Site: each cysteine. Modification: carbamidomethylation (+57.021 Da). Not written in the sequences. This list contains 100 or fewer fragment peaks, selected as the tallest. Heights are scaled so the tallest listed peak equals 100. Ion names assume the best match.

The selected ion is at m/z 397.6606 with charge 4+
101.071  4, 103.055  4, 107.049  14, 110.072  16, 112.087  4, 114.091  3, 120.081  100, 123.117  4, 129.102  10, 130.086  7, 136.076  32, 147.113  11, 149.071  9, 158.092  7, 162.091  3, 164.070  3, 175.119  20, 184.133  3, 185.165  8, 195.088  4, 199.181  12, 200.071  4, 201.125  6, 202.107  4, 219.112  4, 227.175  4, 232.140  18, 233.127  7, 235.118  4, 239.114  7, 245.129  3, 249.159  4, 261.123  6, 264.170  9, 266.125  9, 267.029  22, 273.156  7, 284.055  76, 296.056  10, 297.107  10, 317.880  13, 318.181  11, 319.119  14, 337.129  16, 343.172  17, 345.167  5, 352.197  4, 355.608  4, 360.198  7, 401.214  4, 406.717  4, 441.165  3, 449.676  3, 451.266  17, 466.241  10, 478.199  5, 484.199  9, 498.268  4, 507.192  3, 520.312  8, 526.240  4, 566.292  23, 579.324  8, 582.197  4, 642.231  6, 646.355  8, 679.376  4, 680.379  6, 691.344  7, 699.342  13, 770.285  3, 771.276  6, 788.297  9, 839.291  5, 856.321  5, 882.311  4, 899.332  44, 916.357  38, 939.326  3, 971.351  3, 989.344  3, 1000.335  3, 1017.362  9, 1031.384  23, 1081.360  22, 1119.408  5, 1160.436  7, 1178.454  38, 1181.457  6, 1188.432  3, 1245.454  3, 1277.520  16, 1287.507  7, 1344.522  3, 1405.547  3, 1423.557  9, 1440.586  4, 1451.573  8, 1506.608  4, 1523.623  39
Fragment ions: immonium Q 101.071, immonium R-NH3 112.087, immonium F 120.081, immonium Y 136.076, y1-NH3 158.092, y1 175.119, y2 232.140, y3-NH3 343.172, y3 360.198, y7-H2O++ 449.676, y8-H2O++ 507.192, y6-H2O 770.285, y6-NH3 771.276, y6 788.297, y7-NH3 899.332, y7 916.357, b8-CH4SO 1017.362, y8 1031.384, b8 1081.360, y9-H2O 1160.436, y9 1178.454, y10 1277.520, y11-NH3 1423.557, y11 1440.586
Best hit: M[+15.9949]YVFDQENFQGR, carrying a calcium ion in place of two protons (+37.947 Da) at an undetermined site
Match probability: 0.90
Neutral mass: 1586.613 Da

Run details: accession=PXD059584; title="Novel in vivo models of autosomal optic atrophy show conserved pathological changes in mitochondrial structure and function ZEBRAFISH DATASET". Organism(s): Danio rerio. Conditions of this sample: material: larval heads. The digesting enzyme was trypsin. Spectra were acquired on Q Exactive. The software merged each recognised isotope cluster into one peak at charge 1.